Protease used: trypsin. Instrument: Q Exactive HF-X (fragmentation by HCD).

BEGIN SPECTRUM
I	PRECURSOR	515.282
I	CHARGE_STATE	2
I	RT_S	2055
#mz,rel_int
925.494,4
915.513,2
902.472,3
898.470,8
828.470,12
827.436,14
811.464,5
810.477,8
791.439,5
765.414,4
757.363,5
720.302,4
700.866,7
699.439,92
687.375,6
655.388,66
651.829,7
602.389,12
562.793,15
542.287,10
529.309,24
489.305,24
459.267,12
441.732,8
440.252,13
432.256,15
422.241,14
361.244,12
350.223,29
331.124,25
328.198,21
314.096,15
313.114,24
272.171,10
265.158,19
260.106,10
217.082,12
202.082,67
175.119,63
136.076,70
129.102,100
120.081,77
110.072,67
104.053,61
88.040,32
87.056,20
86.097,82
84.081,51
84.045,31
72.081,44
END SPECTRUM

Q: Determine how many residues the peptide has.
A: It contains 10 residues.

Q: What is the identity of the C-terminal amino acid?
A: Lysine (K).

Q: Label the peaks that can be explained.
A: y3 361.244 | y5 489.305 | y6 602.389 | y7 699.439 | y7²⁺ 350.223 | y9 915.513 | b2 202.082 | b3 331.124 | y1-H2O 129.102 | y8-H2O 810.477 | b3-H2O 313.114 | b3-NH3 314.096 | a1 87.056 | int. PLGAT 440.252 | immonium E-H2O 84.045 | immonium K-NH3 84.081 | immonium L/I 86.097

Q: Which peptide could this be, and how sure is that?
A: NSEPLGATIK (0.99)

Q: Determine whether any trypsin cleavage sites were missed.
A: No, none.

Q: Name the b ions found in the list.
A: b2 and b3.

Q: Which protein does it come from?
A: MAGUK p55 subfamily member 7 (Mpp7, Q8BVD5), residues 145 to 154.